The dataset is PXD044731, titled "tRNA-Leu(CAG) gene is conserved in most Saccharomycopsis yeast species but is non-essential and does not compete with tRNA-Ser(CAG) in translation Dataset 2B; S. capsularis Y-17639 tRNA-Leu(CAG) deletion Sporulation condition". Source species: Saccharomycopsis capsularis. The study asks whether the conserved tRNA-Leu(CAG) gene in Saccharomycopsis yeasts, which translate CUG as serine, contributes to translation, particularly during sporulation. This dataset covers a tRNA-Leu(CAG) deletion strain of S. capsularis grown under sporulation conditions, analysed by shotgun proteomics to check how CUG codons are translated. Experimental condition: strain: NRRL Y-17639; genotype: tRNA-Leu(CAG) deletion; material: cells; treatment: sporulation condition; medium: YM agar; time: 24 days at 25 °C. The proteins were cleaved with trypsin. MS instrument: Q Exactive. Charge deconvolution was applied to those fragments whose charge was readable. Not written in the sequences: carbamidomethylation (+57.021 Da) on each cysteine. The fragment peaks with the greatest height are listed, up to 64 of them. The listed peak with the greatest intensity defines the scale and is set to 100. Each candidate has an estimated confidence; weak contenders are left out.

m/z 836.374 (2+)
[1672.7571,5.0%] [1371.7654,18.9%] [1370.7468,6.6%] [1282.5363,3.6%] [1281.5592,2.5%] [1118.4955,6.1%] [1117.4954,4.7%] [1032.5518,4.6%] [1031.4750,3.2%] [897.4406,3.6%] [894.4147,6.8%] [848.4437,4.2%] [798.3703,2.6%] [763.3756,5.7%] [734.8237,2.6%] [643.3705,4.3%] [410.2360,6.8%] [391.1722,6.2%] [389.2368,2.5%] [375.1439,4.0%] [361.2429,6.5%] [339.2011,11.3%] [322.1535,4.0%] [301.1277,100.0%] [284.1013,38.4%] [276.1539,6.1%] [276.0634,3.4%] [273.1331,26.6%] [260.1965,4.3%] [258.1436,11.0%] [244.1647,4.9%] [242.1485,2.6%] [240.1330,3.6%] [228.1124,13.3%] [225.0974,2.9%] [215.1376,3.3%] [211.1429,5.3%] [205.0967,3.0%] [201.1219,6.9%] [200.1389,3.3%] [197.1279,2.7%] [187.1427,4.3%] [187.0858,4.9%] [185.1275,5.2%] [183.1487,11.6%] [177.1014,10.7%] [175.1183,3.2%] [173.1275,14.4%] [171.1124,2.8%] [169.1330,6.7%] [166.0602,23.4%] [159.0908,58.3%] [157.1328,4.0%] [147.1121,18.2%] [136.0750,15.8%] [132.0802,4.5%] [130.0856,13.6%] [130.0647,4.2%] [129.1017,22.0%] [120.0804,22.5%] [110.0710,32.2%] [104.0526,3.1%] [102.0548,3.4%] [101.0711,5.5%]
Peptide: GFWYSHMGWMLEK
Match confidence: near certain
Next best: -
PTMs: none; Molecular formula: C80H106N18O18S2; Monoisotopic mass: 1670.7374 Da; Matched intensity: 40%; Backbone bonds with an ion: 9 of 12; From protein: Acyl-CoA desaturase (DASC09_060540, A0AAV5QVT4); Observed mass: 1670.733 Da; Residues whose order the peaks leave open: G1-F2, G8-M10
Assignments: imm(E) 102.0548; imm(M) 104.0526; imm(H) 110.0710; imm(F) 120.0804; y1-H2O 129.1017; y1-NH3 130.0856; imm(Y) 136.0750; y1 147.1121; imm(W) 159.0908; a2 177.1014; b2-H2O 187.0858; b2 205.0967; y2-H2O 258.1436; y2 276.1539; internal-MGW 375.1439; y3 389.2368; b3 391.1722; y6 763.3756; y7 894.4147; y8 1031.4750; y9 1118.4955; y10 1281.5592